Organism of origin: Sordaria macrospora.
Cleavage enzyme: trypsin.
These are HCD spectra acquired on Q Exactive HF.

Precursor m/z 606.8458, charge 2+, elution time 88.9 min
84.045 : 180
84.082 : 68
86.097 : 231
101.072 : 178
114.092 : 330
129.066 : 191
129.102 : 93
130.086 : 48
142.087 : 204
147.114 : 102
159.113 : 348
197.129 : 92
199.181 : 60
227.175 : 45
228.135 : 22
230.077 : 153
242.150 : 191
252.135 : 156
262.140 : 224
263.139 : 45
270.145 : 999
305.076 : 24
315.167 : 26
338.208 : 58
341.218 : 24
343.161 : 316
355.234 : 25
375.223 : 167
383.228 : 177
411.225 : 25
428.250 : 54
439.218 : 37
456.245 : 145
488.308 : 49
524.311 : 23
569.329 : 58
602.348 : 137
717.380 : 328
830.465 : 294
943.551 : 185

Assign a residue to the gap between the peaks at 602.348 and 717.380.
The interval measures 115.032 and matches aspartate (D), residue mass 115.027.

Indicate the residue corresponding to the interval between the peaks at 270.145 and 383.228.
The residue matching the gap of 113.083 is leucine or isoleucine (L/I), residue mass 113.084.

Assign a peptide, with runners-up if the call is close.
[+27.9949]-IQLIDNLLDK, probability 0.85

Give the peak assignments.
immonium Q-NH3: 84.045
immonium K-NH3: 84.082
immonium L/I: 86.097
immonium Q: 101.072
a1: 114.092
y1-H2O: 129.102
y1-NH3: 130.086
b1: 142.087
y1: 147.114
internal-LI-CO: 199.181
internal-LI: 227.175
internal-NL: 228.135
internal-DN: 230.077
a2: 242.150
b2-H2O: 252.135
y2: 262.140
b2: 270.145
internal-NLL: 341.218
internal-IDN: 343.161
a3: 355.234
y3: 375.223
b3: 383.228
internal-LIDN: 456.245
y4: 488.308
y5: 602.348
y6: 717.380
y7: 830.465
y8: 943.551

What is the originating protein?
Phosphoglycerate kinase (SMACR_03048, A0A8S8ZW14), residues 221 to 230.

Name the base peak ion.
m/z 270.145, ion b2, the first 2 residues (IQ), charge 1+.